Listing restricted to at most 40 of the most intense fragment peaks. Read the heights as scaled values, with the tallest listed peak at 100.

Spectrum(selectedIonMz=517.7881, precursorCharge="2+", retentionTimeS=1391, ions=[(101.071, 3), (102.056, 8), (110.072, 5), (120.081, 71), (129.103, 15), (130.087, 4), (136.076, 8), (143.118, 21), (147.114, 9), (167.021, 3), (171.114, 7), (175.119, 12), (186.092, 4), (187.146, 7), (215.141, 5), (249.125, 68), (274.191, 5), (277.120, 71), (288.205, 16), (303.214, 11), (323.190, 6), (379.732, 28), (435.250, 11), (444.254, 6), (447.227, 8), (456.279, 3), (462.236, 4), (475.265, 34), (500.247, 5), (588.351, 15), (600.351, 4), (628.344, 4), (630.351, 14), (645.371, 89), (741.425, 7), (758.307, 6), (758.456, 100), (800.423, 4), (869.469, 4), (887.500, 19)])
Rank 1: FELGLGDRK
Confidence: very strong
Modifications: none | Chemical formula: C46H75N13O14 | Calculated monoisotopic mass: 1033.5556 Da | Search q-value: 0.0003
Ion assignments: imm E = 102.056; imm F = 120.081; y_1-H2O = 129.103; y_1-NH3 = 130.087; internal LG-CO = 143.118; y_1 = 147.114; internal LG = 171.114; a_2 = 249.125; b_2 = 277.120; y_2 = 303.214; y_6++ = 323.190; y_7++ = 379.732; y_8-H2O++ = 435.250; y_8++ = 444.254; b_4 = 447.227; y_4 = 475.265; y_5 = 588.351; y_6-NH3 = 628.344; y_6 = 645.371; y_7-NH3 = 741.425; y_7 = 758.456; y_8 = 887.500

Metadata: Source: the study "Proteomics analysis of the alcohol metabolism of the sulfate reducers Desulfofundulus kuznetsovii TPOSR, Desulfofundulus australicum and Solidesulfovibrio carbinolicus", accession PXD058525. Conditions of this sample: material: cells; genotype: wild type; treatment: electron donor: methanol; dose: 20 mM; medium: sulfate basal medium with cobalt and vitamin B12; time: mid-exponential phase. The protease used was trypsin. Spectra from Orbitrap Exploris 480, fragmentation method HCD.